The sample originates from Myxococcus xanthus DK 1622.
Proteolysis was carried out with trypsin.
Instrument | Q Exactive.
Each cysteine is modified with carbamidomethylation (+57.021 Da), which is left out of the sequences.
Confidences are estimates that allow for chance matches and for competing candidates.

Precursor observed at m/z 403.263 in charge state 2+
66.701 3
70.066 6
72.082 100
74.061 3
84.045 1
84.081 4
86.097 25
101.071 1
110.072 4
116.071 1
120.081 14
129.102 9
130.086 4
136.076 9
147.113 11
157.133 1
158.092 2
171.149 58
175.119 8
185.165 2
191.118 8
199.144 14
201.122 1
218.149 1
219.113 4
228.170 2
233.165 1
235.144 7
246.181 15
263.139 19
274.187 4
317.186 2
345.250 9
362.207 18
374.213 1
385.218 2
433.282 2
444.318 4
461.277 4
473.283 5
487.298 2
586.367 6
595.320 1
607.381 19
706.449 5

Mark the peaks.
| m/z | ion |
|---|---|
| 72.08 | immonium V |
| 171.15 | a(2) |
| 263.14 | internal-VY |
| 607.38 | y(5) |
| 362.21 | b(3) |
| 246.18 | y(2) |
| 199.14 | b(2) |
| 147.11 | y(1) |
| 345.25 | y(3) |
| 136.08 | immonium Y |
| 129.10 | y(1)-H2O |
| 235.14 | internal-VY-CO |
| 706.45 | y(6) |
| 130.09 | y(1)-NH3 |
| 84.08 | immonium K-NH3 |
| 444.32 | y(4) |
| 461.28 | b(4) |
| 228.17 | y(2)-H2O |
| 433.28 | a(4) |

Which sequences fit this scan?
VVYVVVK
Estimated confidence: 0.99
Competing matches: none